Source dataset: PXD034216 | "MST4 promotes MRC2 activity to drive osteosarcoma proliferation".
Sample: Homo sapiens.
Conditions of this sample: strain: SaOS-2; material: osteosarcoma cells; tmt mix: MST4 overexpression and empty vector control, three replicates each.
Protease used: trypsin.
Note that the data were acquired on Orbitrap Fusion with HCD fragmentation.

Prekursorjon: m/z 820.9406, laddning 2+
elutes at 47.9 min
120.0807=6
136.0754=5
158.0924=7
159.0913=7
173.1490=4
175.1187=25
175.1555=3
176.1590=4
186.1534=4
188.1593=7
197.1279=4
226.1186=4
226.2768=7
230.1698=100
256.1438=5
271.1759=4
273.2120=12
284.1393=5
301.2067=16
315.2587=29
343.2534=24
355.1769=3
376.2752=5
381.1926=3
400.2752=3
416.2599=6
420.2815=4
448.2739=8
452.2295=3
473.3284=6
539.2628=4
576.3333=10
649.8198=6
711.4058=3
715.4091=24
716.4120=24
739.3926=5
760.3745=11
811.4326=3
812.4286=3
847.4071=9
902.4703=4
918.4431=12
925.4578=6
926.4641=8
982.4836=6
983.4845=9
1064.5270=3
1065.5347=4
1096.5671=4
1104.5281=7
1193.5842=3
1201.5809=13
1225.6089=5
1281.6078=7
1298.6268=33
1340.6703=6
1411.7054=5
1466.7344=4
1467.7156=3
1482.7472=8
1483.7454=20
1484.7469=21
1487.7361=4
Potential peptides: {"[TMT6plex]-LPPWASPQTMQR": 0.99}
Formula: C71[13C]4H118N19[15N]O19S
Monoisotopic mass: 1639.8707 Da
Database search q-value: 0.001
From protein: Lysosomal acid phosphatase (ACP2, P11117)
Taxon: Homo sapiens
Residues the ladder does not order: P7-Q11
Fragment assignments:
230.17,tag ion
1298.63,y_11
315.26,a_1
175.12,y_1
343.25,b_1
1201.58,y_10
918.44,y_8
760.37,y_6
847.41,y_7
158.09,y_1-NH3
1104.53,y_9
1281.61,y_11-NH3
159.09,imm. W
649.82,y_11++
539.26,int(PPWAS)
355.18,int(PWA)
452.23,int(PPWA)
812.43,prec-NH3++
381.19,int(PPW)